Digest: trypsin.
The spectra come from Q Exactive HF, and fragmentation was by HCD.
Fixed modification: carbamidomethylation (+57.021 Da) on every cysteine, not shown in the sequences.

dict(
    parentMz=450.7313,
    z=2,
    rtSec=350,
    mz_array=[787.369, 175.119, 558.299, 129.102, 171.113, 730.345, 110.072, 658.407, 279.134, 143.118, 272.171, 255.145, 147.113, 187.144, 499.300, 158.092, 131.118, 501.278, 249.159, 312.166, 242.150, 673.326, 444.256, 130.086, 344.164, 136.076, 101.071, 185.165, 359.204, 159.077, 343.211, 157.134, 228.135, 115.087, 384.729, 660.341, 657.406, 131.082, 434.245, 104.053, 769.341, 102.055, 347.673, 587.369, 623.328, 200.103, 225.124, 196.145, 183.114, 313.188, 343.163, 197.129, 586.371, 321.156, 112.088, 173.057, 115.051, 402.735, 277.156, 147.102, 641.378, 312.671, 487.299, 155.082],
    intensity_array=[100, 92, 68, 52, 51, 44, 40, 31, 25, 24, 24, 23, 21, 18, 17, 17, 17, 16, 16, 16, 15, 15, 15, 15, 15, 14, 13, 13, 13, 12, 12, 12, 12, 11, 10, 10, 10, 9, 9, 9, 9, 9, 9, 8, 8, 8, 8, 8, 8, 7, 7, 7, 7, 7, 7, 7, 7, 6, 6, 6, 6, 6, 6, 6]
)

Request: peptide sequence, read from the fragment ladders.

The 2+ precursor ion, m/z 450.7313, has neutral mass 899.448 Da.

y-ion ladder, read starting at the C-terminus, from H2O plus a proton (19.018):
y1 175.119: +156.101 = R
y2 272.171: +97.052 = P
y3 343.211: +71.040 = A
y4 444.256: +101.045 = T
y5 501.278: +57.022 = G
y6 558.299: +57.021 = G
y7 673.326: +115.027 = D
y8 730.345: +57.019 = G
y9 787.369: +57.024 = G
Difference between MH+ and the last y ion: 113.09 = L/I

b series | from N-terminus | start H+ (1.007):
b2 171.113: +170.106 = possibly A + V, or G + L/I (order not shown)
b3 228.135: +57.022 = G
b4 343.163: +115.028 = D

The matched sequence, LGGDGGTAPR, has a theoretical mass of 899.446 Da. The mass differences alone cannot distinguish L from I.

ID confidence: 0.99
Ions assigned:
175.119,y1+
272.171,y2+
343.211,y3+
444.256,y4+
501.278,y5+
558.299,y6+
673.326,y7+
730.345,y8+
787.369,y9+
171.113,b2+
228.135,b3+
343.163,b4+
158.092,y1-NH3+
255.145,y2-NH3+
143.118,a2+
115.051,GG internal
131.082,GT-CO internal
159.077,GT internal
173.057,GD internal
112.088,immonium R-NH3
Apparently also in the isolation window: LQAVKPSR, charge 2, m/z 449.78; its peaks: b2+ 242.150, b3+ 313.188, y3+ 359.204, y4+ 487.299, y5+ 586.371, y6+ 657.406